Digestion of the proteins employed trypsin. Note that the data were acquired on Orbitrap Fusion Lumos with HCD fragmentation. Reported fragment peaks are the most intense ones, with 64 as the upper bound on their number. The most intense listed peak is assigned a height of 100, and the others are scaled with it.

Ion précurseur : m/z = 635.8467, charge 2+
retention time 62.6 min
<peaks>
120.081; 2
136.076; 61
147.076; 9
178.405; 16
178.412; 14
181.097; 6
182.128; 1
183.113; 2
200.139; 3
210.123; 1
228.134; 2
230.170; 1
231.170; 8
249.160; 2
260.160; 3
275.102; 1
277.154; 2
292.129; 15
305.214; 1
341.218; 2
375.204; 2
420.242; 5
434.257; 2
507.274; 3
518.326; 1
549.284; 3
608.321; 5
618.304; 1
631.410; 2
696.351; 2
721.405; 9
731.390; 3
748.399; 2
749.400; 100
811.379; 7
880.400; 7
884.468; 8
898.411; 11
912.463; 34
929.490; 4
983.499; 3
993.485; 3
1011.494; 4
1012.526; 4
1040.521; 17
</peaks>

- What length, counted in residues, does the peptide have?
  Residues: 8.

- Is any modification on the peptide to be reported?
  Yes, a TMTpro tag on the N-terminus.

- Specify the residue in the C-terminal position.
  Leucine or isoleucine, i.e. L/I.

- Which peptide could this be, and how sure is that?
  1. [+304.2071]-DSELYQVL - 98%

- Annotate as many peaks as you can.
  231.170 y2, 420.242 b1, 507.274 b2, 749.400 b4, 912.463 b5, 1040.521 b6, 341.218 y3-18, 618.304 b3-18, 731.390 b4-18, 608.321 a3, 721.405 a4, 884.468 a5, 1012.526 a6, 200.139 QV-28 internal, 228.134 QV internal, 249.160 LY-28 internal, 277.154 LY internal, 292.129 YQ internal, 136.076 Y immonium, 305.214 cleaved tag

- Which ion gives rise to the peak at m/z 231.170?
  Peak m/z 231.170 -> y2: the last 2 residues (VL), charge 1+.

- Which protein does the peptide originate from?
  Dihydropyrimidinase-related protein 5 (DPYSL5, Q9BPU6), residues 171 to 178.